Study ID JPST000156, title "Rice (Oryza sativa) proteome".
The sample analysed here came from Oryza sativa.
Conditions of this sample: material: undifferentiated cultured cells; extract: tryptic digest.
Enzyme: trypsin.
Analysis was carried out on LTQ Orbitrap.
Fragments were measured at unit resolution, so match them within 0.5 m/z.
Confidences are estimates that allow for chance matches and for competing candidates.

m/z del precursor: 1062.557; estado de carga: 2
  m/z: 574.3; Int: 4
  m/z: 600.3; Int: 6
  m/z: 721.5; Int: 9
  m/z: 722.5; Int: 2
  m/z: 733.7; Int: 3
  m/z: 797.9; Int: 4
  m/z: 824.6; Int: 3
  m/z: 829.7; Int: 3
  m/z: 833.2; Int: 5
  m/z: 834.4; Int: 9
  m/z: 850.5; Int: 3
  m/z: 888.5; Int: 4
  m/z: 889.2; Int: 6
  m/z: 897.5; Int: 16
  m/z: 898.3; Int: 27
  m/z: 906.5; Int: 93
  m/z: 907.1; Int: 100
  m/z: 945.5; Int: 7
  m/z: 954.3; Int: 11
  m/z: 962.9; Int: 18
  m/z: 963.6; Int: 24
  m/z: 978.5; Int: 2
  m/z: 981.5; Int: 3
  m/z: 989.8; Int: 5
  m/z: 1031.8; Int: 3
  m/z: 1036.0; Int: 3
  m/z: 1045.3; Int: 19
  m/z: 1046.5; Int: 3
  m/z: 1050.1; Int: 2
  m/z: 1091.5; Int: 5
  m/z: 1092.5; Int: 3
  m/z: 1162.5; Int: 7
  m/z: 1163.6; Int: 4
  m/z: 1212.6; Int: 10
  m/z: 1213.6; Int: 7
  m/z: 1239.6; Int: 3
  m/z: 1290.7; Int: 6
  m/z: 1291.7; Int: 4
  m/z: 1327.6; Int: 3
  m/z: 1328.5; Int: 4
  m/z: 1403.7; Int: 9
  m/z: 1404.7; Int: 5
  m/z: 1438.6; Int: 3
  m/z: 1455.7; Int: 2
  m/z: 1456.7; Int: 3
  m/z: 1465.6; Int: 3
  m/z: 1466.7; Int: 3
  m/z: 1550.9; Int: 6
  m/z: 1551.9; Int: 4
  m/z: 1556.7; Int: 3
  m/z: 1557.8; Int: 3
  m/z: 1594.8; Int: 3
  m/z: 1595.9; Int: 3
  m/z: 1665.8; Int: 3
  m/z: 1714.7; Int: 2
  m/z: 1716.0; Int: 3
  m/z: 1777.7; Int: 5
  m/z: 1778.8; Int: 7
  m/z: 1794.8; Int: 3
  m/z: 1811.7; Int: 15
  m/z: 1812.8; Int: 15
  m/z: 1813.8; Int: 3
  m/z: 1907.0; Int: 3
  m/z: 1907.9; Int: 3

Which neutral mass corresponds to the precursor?
By the relation M = (m/z − 1.00728) × 2, M is 2123.099 Da.

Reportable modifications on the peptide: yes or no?
No.

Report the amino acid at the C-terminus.
That is lysine (K).

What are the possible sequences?
AQIPGTTQDHLQIFNIEAK
Reliability: 0.99
Alternative assignments: none

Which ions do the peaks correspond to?
906.5 y16++
962.9 y17++
897.5 y16-H2O++
1812.8 y16+ 13C
1811.7 y16+
954.3 b17++ or y17-H2O++
1212.6 y10+
834.4 y7+
721.5 y6+
1403.7 b13+
1162.5 b11+
1778.8 b16+ 13C
1213.6 y10+ 13C
1290.7 b12+
1550.9 b14+
1777.7 b16+
1404.7 b13+ 13C
1163.6 b11+ 13C
1291.7 b12+ 13C
1551.9 b14+ 13C
574.3 y5+
1556.7 y13+
1327.6 y11+
1557.8 y13+ 13C
1794.8 y16-NH3+
1456.7 y12+ 13C
1438.6 y12-NH3+
1455.7 y12+
722.5 y6+ 13C
1714.7 y15+